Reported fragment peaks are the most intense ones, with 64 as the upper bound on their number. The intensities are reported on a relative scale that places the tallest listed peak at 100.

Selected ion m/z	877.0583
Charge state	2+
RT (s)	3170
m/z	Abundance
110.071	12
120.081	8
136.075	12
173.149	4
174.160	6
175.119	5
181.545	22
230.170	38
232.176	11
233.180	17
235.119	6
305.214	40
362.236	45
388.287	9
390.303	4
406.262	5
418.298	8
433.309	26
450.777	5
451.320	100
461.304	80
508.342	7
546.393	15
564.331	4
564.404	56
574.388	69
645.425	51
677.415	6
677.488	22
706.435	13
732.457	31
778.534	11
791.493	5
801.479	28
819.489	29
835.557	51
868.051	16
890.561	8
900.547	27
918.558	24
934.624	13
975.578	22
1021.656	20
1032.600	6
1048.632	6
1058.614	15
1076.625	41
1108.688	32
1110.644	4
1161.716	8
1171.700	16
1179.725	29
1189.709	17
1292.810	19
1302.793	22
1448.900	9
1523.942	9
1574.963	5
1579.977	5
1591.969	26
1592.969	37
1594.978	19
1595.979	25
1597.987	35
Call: [TMTpro]-GVIASSVGTILK[TMTpro], 99%
Mods: a TMTpro tag on the N-terminus and a TMTpro tag on K12 | Elemental formula: C67[13C]14H143N15[15N]4O22 | Error: +0.8 ppm | Matched intensity: 72%
Fragment annotation:
  451.320 y1
  461.304 b2
  574.388 b3
  564.404 y2
  835.557 y5
  645.425 b4
  362.236 b1
  1076.625 b9
  305.214 tag ion
  1108.688 y8
  732.457 b5
  819.489 b6
  1179.725 y9
  801.479 b6-H2O
  900.547 b7-H2O
  433.309 a2
  918.558 b7
  975.578 b8
  1302.793 b11
  677.488 y3
  1021.656 y7
  1292.810 y10
  1189.709 b10
  1171.700 b10-H2O
  868.051 precursor-H2O^2+
  1058.614 b9-H2O
  546.393 a3
  934.624 y6
  778.534 y4
  890.561 a7
  1161.716 y9-H2O
  1048.632 a9
  791.493 a6

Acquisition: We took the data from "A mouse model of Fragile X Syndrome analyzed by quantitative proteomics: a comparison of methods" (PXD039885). Biological source: Mus musculus. The sample: material: cerebellum; tmt mix: wild type and Fmr1 knockout. Protein digestion was performed with trypsin. Fragmentation was carried out by HCD, with Orbitrap Eclipse as the instrument.